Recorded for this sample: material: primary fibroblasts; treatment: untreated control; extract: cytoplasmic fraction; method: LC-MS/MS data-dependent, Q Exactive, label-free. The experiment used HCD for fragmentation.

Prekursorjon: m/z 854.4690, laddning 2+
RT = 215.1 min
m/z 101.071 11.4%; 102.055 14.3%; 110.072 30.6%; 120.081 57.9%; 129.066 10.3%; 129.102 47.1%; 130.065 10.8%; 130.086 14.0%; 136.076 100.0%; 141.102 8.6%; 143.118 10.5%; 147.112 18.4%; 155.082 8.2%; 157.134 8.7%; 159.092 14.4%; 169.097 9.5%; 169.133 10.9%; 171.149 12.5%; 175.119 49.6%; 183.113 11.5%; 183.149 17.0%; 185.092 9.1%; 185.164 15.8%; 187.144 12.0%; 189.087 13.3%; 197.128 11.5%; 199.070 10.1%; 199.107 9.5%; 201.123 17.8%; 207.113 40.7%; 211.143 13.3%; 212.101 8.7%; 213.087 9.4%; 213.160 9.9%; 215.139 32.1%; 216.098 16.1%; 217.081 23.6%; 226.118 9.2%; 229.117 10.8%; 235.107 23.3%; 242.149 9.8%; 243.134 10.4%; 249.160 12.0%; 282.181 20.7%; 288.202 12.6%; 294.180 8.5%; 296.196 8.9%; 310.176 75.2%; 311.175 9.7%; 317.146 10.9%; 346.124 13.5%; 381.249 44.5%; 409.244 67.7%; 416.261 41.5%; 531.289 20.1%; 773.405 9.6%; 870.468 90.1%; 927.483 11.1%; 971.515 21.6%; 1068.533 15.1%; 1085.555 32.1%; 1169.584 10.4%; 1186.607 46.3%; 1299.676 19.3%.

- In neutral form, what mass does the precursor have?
  From (m/z − 1.00728) × 2 we get 1706.923 Da.

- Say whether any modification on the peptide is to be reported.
  Yes, it bears cyclisation to pyroglutamate on the N-terminus.

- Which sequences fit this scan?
  [-17.0265]-QVVVLTNTPLEDQLR [very strong]

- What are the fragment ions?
  m/z 101.071: immonium Q
m/z 102.055: immonium E
m/z 175.119: y1
m/z 183.113: a2
m/z 282.181: a3
m/z 288.202: y2
m/z 310.176: b3
m/z 317.146: internal-TNT
m/z 381.249: a4
m/z 409.244: b4
m/z 416.261: y3
m/z 531.289: y4
m/z 870.468: y7
m/z 971.515: y8
m/z 1068.533: y9-NH3
m/z 1085.555: y9
m/z 1169.584: y10-NH3
m/z 1186.607: y10

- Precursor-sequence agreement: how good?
  m/z (calc) = 854.4674; error = +1.8 ppm.